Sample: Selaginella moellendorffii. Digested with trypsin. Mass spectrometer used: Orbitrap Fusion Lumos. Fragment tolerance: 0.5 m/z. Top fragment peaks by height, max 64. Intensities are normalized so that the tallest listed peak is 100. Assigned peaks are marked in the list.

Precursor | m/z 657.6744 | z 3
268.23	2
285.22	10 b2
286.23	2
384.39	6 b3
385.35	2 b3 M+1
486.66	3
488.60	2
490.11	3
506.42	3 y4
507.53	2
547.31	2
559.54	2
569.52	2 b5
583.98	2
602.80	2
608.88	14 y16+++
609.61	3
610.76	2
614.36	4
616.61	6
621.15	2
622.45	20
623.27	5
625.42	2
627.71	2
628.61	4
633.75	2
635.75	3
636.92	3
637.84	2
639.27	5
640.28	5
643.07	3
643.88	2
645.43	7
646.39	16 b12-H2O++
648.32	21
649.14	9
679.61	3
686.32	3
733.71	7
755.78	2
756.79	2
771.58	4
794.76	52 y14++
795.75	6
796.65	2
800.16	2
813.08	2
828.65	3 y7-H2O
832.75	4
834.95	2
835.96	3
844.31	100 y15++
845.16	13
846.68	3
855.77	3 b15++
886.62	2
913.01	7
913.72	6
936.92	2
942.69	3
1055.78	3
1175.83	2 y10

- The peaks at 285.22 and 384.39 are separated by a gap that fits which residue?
  The distance between the peaks is 99.17, which fits the residue mass of valine (V), 99.07.

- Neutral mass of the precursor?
  1970.001 Da, the result of (m/z minus 1.00728) times 3.

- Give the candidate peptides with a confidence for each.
  FHVGQNIAEELARPFDK, firm